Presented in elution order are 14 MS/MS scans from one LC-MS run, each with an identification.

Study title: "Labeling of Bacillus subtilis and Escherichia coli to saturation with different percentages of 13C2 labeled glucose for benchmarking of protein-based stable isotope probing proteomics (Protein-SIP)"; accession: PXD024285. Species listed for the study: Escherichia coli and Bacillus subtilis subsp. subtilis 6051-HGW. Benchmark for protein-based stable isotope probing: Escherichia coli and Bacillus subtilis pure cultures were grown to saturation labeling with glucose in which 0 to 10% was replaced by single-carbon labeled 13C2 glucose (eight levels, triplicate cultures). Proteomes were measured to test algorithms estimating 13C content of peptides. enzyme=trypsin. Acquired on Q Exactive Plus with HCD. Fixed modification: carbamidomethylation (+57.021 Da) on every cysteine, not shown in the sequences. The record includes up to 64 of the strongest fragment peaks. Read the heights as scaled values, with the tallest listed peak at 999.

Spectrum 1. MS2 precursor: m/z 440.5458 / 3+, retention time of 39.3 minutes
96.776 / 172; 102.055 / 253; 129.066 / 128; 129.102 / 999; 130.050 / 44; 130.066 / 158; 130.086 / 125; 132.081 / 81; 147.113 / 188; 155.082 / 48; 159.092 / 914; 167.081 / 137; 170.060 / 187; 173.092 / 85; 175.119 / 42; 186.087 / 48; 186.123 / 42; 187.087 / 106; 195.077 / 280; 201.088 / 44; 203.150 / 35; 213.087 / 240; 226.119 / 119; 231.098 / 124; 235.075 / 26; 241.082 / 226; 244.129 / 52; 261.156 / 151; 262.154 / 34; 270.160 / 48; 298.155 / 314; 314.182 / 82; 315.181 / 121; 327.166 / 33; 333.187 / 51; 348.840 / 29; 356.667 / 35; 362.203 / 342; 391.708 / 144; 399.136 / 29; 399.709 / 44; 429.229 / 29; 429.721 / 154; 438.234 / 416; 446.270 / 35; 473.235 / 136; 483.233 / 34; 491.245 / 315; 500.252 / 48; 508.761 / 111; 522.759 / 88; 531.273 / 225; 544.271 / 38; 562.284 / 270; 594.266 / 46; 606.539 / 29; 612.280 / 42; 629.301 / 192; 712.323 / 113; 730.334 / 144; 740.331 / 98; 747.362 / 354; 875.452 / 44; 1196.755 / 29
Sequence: EEWKGQAETNK - 99%
Annotation: 147.113 = y1, 261.156 = y2, 362.203 = y3, 491.245 = y4, 562.284 = y5, 747.362 = y7, 875.452 = y8, 438.234 = y8 2+, 531.273 = y9 2+, 129.102 = y1-H2O, 130.086 = y1-NH3, 244.129 = y2-NH3, 173.092 = y3-NH3 2+, 473.235 = y4-H2O, 544.271 = y5-H2O, 730.334 = y7-NH3, 429.229 = y8-H2O 2+, 429.721 = y8-NH3 2+, 522.759 = y9-NH3 2+, 241.082 = b2-H2O, 612.280 = b5-H2O, 740.331 = b6-H2O, 102.055 = a1, 231.098 = a2, 186.087 = internal GQ, 186.123 = internal KG, 201.088 = internal AE, 314.182 = internal KGQ, 315.181 = internal WK, 159.092 = imm W

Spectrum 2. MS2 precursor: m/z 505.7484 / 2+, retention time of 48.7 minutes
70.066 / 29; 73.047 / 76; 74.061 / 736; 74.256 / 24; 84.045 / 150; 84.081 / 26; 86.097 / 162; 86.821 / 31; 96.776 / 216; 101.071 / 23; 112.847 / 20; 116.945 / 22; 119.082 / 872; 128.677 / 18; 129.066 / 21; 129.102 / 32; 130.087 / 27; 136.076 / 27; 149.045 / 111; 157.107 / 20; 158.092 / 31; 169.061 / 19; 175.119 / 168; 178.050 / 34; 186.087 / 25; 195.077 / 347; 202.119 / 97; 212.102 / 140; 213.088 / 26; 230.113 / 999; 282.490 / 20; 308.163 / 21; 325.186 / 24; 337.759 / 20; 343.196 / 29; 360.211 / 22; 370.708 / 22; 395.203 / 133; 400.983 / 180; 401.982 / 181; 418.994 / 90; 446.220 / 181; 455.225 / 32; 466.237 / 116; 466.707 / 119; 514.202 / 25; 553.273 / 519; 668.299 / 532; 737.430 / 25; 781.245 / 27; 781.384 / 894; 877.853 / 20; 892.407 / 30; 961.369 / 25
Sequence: TQLDSAGYR - 99%
Annotation: 175.119 = y1, 395.203 = y3, 466.237 = y4, 553.273 = y5, 668.299 = y6, 781.384 = y7, 455.225 = y8 2+, 230.113 = b2, 343.196 = b3, 157.107 = y1-H2O, 158.092 = y1-NH3, 892.407 = y8-NH3, 446.220 = y8-H2O 2+, 212.102 = b2-H2O, 213.088 = b2-NH3, 325.186 = b3-H2O, 74.061 = a1, 202.119 = a2, 129.066 = internal AG, 84.045 = imm Q-NH3, 86.097 = imm L/I, 101.071 = imm Q, 136.076 = imm Y

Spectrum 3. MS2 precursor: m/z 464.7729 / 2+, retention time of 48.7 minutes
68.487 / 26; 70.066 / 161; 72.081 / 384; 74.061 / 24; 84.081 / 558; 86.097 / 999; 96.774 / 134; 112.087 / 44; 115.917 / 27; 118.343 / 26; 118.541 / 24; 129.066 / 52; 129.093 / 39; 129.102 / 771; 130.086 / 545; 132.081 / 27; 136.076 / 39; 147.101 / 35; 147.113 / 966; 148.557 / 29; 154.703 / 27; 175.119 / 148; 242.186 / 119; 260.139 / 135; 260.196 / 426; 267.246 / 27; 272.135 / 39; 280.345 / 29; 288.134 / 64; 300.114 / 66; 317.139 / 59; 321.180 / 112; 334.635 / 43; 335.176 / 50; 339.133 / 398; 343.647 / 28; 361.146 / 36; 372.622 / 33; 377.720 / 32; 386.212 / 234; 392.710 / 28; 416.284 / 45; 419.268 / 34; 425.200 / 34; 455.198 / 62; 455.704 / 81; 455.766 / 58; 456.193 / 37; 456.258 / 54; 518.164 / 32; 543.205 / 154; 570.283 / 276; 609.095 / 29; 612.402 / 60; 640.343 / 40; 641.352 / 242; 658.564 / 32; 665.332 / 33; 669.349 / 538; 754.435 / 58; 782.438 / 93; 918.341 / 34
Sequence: CRPVGVLK - 98%
Annotation: 147.113 = y1, 260.196 = y2, 416.284 = y4, 612.402 = y6, 317.139 = b2, 570.283 = b5, 669.349 = b6, 335.176 = b6 2+, 782.438 = b7, 129.102 = y1-H2O, 130.086 = y1-NH3, 242.186 = y2-H2O, 300.114 = b2-NH3, 641.352 = a6, 754.435 = a7, 455.766 = parent-H2O 2+, 456.258 = parent-NH3 2+, 70.066 = imm P, 72.081 = imm V, 84.081 = imm K-NH3, 86.097 = imm L/I, 112.087 = imm R-NH3

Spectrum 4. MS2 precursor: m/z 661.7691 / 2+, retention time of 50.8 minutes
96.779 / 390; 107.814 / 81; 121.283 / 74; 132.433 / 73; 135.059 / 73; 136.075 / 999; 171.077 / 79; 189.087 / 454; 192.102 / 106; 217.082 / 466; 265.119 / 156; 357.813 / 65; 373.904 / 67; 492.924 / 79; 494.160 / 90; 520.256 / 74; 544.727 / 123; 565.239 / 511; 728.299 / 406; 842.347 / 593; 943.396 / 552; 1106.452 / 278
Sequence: SEYTNYTCER - 99%
Annotation: 565.239 = y4, 728.299 = y5, 842.347 = y6, 943.396 = y7, 1106.452 = y8, 217.082 = b2, 544.727 = y8-H2O 2+, 189.087 = a2, 265.119 = internal YT, 136.075 = imm Y

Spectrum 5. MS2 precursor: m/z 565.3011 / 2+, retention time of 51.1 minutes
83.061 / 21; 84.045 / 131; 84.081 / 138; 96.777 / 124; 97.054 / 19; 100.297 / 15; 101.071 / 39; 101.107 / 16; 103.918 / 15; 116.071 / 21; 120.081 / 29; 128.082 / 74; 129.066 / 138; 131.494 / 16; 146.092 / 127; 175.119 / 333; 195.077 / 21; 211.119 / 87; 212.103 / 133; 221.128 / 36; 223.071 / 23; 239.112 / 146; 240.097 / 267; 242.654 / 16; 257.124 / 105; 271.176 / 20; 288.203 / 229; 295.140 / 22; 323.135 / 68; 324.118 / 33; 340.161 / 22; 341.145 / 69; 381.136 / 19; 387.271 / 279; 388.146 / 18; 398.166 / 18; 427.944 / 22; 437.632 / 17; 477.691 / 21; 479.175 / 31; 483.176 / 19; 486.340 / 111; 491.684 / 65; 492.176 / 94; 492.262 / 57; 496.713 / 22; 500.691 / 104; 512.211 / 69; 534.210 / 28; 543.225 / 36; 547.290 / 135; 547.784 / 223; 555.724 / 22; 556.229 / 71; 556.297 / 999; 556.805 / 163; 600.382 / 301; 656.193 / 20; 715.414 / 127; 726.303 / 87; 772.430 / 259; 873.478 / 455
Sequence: QQTGDNVVIR - 99%
Annotation: 175.119 = y1, 288.203 = y2, 387.271 = y3, 486.340 = y4, 600.382 = y5, 715.414 = y6, 772.430 = y7, 873.478 = y8, 257.124 = b2, 271.176 = y2-NH3, 492.262 = y9-H2O 2+, 239.112 = b2-H2O, 240.097 = b2-NH3, 340.161 = b3-H2O, 341.145 = b3-NH3, 398.166 = b4-NH3, 512.211 = b5-H2O, 726.303 = b7-NH3, 101.071 = a1, 556.297 = parent-H2O 2+, 388.146 = internal TGDN, 84.045 = imm Q-NH3

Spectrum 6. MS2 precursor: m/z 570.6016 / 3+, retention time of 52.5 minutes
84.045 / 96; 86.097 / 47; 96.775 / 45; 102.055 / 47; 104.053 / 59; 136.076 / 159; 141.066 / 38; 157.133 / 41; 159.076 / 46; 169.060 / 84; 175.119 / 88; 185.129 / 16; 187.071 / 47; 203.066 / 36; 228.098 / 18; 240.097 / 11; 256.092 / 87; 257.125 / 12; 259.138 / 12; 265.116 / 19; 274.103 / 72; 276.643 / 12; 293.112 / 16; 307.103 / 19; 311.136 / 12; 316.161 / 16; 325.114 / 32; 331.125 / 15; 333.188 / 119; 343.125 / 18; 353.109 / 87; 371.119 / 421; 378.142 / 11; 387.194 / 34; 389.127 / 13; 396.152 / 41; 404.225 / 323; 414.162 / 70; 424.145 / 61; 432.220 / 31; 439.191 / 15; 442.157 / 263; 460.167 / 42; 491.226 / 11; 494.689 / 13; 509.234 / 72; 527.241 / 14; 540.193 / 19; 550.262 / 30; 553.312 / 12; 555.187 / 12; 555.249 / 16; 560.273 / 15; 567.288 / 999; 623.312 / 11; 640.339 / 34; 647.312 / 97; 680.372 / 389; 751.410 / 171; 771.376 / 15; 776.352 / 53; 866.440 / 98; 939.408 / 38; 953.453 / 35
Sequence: LAQQQAMYESQQER - 90%
Annotation: 175.119 = y1, 432.220 = y3, 560.273 = y4, 647.312 = y5, 776.352 = y6, 939.408 = y7, 185.129 = b2, 640.339 = b6, 771.376 = b7, 623.312 = b6-NH3, 157.133 = a2, 84.045 = imm E-H2O, 86.097 = imm L/I, 102.055 = imm E, 104.053 = imm M, 136.076 = imm Y
Likely co-fragmented peptide: EGSDAIYAGTR/2 at m/z 570.27, with 187.071 = b2, 274.103 = b3, 333.188 = y3, 389.127 = b4, 404.225 = y4, 460.167 = b5, 567.288 = y5, 680.372 = y6, 751.410 = y7, 866.440 = y8

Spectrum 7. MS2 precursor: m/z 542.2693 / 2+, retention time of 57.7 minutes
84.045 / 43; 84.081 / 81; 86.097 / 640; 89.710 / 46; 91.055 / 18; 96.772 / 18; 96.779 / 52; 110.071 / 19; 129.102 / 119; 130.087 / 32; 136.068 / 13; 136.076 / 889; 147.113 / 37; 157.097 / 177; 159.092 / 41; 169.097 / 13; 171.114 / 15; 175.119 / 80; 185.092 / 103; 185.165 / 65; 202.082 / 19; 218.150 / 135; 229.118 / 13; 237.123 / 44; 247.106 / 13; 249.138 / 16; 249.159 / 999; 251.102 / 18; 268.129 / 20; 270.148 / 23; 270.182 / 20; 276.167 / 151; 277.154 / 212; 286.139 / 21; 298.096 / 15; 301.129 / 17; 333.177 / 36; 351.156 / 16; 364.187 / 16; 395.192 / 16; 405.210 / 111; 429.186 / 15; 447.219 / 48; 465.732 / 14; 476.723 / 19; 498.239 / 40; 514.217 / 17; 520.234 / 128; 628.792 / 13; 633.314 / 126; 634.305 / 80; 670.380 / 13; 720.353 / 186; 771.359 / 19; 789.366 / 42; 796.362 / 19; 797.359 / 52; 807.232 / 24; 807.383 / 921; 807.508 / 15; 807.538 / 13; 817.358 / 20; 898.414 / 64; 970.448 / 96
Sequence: LYSSLDETR - 99%
Annotation: 175.119 = y1, 276.167 = y2, 405.210 = y3, 520.234 = y4, 633.314 = y5, 720.353 = y6, 807.383 = y7, 970.448 = y8, 277.154 = b2, 364.187 = b3, 395.192 = y7-H2O 2+, 476.723 = y8-H2O 2+, 249.159 = a2, 229.118 = internal LD, 251.102 = internal YS, 84.045 = imm E-H2O, 86.097 = imm L/I, 136.076 = imm Y

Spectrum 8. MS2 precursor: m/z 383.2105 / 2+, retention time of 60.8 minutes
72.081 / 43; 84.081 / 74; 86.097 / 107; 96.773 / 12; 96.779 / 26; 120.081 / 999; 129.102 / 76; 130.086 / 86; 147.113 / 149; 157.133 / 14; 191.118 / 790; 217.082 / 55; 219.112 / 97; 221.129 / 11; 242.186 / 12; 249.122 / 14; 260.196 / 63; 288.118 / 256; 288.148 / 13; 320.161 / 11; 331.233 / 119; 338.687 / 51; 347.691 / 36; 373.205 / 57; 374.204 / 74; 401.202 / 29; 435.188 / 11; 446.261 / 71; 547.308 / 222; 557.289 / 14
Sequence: AFTDAIK - 99%
Annotation: 147.113 = y1, 260.196 = y2, 331.233 = y3, 446.261 = y4, 547.308 = y5, 347.691 = y6 2+, 219.112 = b2, 320.161 = b3, 435.188 = b4, 129.102 = y1-H2O, 130.086 = y1-NH3, 242.186 = y2-H2O, 338.687 = y6-H2O 2+, 191.118 = a2, 374.204 = parent-H2O 2+, 217.082 = internal TD, 221.129 = internal FT-CO, 249.122 = internal FT, 288.118 = internal TDA, 401.202 = internal TDAI, 84.081 = imm K-NH3, 86.097 = imm L/I, 120.081 = imm F

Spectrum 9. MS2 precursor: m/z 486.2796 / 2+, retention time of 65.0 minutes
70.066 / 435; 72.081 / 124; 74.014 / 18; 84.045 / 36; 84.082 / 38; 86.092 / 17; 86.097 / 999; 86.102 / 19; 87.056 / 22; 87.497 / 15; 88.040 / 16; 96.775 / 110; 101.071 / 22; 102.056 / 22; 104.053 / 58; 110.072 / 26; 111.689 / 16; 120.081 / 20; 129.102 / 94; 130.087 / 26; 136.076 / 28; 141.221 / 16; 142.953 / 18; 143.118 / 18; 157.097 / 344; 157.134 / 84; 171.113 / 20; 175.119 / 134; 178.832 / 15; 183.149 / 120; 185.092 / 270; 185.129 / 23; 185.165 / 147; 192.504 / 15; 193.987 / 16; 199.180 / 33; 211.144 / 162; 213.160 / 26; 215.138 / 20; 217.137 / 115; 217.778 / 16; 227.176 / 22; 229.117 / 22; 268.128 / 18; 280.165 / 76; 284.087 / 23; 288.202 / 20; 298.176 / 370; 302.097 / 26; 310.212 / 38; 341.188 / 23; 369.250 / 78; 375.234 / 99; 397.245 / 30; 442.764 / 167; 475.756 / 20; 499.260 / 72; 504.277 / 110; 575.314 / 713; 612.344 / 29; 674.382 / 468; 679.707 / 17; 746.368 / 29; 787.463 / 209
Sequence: SPLVAESIR - 99%
Annotation: 175.119 = y1, 288.202 = y2, 375.234 = y3, 504.277 = y4, 575.314 = y5, 674.382 = y6, 787.463 = y7, 442.764 = y8 2+, 185.092 = b2, 298.176 = b3, 397.245 = b4, 280.165 = b3-H2O, 157.097 = a2, 369.250 = a4, 143.118 = internal VA-CO, 171.113 = internal VA, 183.149 = internal PL-CO, 185.165 = internal LV-CO, 211.144 = internal PL, 213.160 = internal LV, 310.212 = internal PLV, 70.066 = imm P, 72.081 = imm V, 84.045 = imm E-H2O, 86.097 = imm L/I, 102.056 = imm E

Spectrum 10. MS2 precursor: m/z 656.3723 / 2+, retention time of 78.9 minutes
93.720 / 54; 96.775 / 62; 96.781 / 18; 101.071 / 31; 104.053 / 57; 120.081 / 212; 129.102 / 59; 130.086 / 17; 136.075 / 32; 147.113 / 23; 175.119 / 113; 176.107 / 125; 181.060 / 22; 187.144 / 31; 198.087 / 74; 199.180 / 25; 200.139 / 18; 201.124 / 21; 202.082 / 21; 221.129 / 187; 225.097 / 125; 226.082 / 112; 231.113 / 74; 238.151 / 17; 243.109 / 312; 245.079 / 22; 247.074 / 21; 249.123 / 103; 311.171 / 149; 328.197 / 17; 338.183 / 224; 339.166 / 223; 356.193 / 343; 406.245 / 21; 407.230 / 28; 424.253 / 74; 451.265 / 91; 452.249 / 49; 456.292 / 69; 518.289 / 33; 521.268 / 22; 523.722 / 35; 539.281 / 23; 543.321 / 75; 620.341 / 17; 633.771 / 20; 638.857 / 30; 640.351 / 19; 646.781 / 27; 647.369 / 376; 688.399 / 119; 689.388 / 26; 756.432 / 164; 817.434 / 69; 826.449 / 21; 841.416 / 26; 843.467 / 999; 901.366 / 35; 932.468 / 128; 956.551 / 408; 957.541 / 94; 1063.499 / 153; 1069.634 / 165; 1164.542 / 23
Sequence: QNLISVNSPIAR - 99%
Annotation: 175.119 = y1, 456.292 = y4, 543.321 = y5, 756.432 = y7, 843.467 = y8, 956.551 = y9, 1069.634 = y10, 243.109 = b2, 356.193 = b3, 225.097 = b2-H2O, 226.082 = b2-NH3, 338.183 = b3-H2O, 339.166 = b3-NH3, 451.265 = b4-H2O, 452.249 = b4-NH3, 539.281 = b5-NH3, 101.071 = a1, 328.197 = a3, 647.369 = parent-H2O 2+, 201.124 = internal IS, 202.082 = internal NS

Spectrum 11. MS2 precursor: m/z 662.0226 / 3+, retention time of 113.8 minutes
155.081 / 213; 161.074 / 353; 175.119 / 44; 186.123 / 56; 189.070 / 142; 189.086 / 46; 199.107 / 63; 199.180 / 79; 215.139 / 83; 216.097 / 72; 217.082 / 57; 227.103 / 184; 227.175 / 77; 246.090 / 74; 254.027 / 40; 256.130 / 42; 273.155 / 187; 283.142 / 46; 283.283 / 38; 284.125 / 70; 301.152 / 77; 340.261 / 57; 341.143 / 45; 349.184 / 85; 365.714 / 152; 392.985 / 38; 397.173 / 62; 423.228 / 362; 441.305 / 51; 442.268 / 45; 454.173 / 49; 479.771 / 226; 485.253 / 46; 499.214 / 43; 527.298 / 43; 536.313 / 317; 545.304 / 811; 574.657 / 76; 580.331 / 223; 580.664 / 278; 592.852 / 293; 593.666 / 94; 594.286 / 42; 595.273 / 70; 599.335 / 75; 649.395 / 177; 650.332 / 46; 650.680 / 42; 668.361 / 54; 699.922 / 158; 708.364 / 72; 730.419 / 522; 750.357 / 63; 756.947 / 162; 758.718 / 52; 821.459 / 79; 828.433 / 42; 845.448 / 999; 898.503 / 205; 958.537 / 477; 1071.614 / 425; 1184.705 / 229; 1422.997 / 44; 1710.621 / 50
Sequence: GMGPENTLILIDGKPVSSR - 99%
Annotation: 175.119 = y1, 349.184 = y3, 545.304 = y5, 273.155 = y5 2+, 730.419 = y7, 365.714 = y7 2+, 845.448 = y8, 423.228 = y8 2+, 958.537 = y9, 479.771 = y9 2+, 1071.614 = y10, 536.313 = y10 2+, 1184.705 = y11, 592.852 = y11 2+, 649.395 = y12 2+, 699.922 = y13 2+, 756.947 = y14 2+, 821.459 = y15 2+, 580.331 = y16 3+, 898.503 = y17 2+, 599.335 = y17 3+, 189.070 = b2, 246.090 = b3, 527.298 = y5-H2O, 828.433 = y8-NH3, 454.173 = b5-H2O, 161.074 = a2, 155.081 = internal GP, 186.123 = internal GK, 199.107 = internal PE-CO, 199.180 = internal LI-CO, 215.139 = internal TL, 216.097 = internal NT, 227.103 = internal PE, 227.175 = internal LI, 284.125 = internal GPE, 301.152 = internal DGK, 340.261 = internal LIL, 341.143 = internal PEN, 441.305 = internal TLIL, 442.268 = internal NTLI, 668.361 = internal PENTLI, 580.664 = y16 3+ isotope

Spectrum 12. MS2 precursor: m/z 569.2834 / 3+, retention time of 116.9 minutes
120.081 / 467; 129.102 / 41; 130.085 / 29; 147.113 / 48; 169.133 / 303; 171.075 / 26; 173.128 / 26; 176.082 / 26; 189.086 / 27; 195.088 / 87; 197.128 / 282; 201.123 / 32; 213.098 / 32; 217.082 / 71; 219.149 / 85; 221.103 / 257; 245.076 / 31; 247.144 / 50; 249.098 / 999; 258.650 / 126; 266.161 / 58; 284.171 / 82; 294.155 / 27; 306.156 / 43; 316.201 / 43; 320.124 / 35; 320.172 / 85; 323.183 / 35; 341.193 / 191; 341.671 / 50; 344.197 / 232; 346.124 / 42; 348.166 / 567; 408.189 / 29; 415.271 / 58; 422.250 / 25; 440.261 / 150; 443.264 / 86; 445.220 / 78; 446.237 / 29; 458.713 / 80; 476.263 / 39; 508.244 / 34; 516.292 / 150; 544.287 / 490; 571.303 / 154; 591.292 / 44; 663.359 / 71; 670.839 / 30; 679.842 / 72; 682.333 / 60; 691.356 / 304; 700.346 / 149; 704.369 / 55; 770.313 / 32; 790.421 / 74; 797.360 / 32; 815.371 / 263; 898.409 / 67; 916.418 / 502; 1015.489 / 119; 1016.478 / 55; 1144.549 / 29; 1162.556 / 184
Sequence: (-17.03)-QHVPVFVTDEMVGHK - 99%
Annotation: 147.113 = y1, 284.171 = y2, 341.193 = y3, 440.261 = y4, 571.303 = y5, 700.346 = y6, 815.371 = y7, 408.189 = y7 2+, 916.418 = y8, 458.713 = y8 2+, 1015.489 = y9, 508.244 = y9 2+, 1162.556 = y10, 679.842 = y12 2+, 249.098 = b2, 348.166 = b3, 445.220 = b4, 544.287 = b5, 691.356 = b6, 790.421 = b7, 446.237 = b8 2+, 129.102 = y1-H2O, 130.085 = y1-NH3, 266.161 = y2-H2O, 323.183 = y3-H2O, 422.250 = y4-H2O, 682.333 = y6-H2O, 341.671 = y6-H2O 2+, 797.360 = y7-H2O, 898.409 = y8-H2O, 1144.549 = y10-H2O, 670.839 = y12-H2O 2+, 221.103 = a2, 320.172 = a3, 516.292 = a5, 663.359 = a6, 169.133 = internal VP-CO, 173.128 = internal VT-CO, 189.086 = internal TD-CO, 195.088 = internal GH, 197.128 = internal VP, 201.123 = internal VT, 217.082 = internal TD, 219.149 = internal VF-CO, 245.076 = internal DE, 247.144 = internal VF, 294.155 = internal VGH, 344.197 = internal PVF, 346.124 = internal TDE, 443.264 = internal VPVF, 120.081 = imm F

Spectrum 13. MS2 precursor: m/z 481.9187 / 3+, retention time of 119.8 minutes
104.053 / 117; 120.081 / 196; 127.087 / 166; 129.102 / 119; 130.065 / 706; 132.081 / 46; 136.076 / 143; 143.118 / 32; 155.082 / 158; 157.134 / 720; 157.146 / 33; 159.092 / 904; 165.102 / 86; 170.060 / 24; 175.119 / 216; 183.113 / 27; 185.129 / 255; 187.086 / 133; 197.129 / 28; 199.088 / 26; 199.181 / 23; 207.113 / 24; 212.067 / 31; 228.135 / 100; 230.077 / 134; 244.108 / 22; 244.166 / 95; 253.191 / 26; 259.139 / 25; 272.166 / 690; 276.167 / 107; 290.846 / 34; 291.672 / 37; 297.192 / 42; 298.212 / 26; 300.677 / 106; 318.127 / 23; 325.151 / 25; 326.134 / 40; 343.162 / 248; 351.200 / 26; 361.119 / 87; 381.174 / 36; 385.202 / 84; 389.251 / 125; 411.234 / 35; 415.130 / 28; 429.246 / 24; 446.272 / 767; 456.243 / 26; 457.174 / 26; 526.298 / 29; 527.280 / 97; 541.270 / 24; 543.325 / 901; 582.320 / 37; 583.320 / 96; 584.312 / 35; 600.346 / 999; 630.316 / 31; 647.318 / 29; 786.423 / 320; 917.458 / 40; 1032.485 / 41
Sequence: ALLNDMWGPGLTR - 99%
Annotation: 175.119 = y1, 276.167 = y2, 389.251 = y3, 446.272 = y4, 543.325 = y5, 272.166 = y5 2+, 600.346 = y6, 300.677 = y6 2+, 786.423 = y7, 917.458 = y8, 1032.485 = y9, 630.316 = y11 2+, 185.129 = b2, 298.212 = b3, 527.280 = b5, 259.139 = y2-NH3, 429.246 = y4-NH3, 526.298 = y5-NH3, 583.320 = y6-NH3, 291.672 = y6-H2O 2+, 385.202 = y7-NH3 2+, 157.134 = a2, 127.087 = internal GP-CO, 155.082 = internal GP, 228.135 = internal LN, 230.077 = internal ND, 244.108 = internal WG, 318.127 = internal MW, 343.162 = internal LND, 361.119 = internal NDM, 456.243 = internal LLND, 104.053 = imm M, 159.092 = imm W

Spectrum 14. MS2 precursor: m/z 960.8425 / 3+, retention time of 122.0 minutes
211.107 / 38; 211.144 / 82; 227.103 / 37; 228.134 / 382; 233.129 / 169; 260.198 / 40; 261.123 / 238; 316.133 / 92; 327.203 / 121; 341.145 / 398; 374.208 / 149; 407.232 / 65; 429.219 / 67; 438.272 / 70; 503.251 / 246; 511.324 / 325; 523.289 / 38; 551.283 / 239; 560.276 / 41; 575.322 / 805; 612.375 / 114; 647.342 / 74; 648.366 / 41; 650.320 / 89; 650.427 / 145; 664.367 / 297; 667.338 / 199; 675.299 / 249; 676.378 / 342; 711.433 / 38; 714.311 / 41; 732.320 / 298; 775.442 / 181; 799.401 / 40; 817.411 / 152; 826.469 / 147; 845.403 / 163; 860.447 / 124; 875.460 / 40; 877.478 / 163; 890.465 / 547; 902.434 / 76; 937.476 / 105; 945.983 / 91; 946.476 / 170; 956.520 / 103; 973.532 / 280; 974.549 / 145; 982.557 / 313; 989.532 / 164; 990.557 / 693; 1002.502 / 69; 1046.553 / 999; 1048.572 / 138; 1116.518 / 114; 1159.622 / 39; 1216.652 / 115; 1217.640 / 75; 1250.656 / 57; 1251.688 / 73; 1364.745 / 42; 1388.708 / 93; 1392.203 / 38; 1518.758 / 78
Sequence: LNVPENPIIPYIEGDGIGVDVTPAM(+15.99)LK - 99%
Annotation: 260.198 = y2, 407.232 = y3, 575.322 = y5, 676.378 = y6, 775.442 = y7, 890.465 = y8, 989.532 = y9, 1046.553 = y10, 1159.622 = y11, 1216.652 = y12, 1388.708 = y14, 945.983 = y18 2+, 228.134 = b2, 327.203 = b3, 667.338 = b6, 877.478 = b8, 990.557 = b9, 511.324 = y5-CH4SO, 612.375 = y6-CH4SO, 826.469 = y8-CH4SO, 982.557 = y10-CH4SO, 937.476 = y18-NH3 2+, 211.107 = b2-NH3, 650.320 = b6-NH3, 860.447 = b8-NH3, 973.532 = b9-NH3, 211.144 = internal PI, 227.103 = internal PE, 233.129 = internal PY-CO, 261.123 = internal PY, 316.133 = internal PAM(+15.99), 341.145 = internal PEN, 374.208 = internal IPY, 429.219 = internal PAM(+15.99)L, 438.272 = internal NPII, 503.251 = internal PYIE, 551.283 = internal PENPI, 664.367 = internal PENPII, 675.299 = internal PYIEGD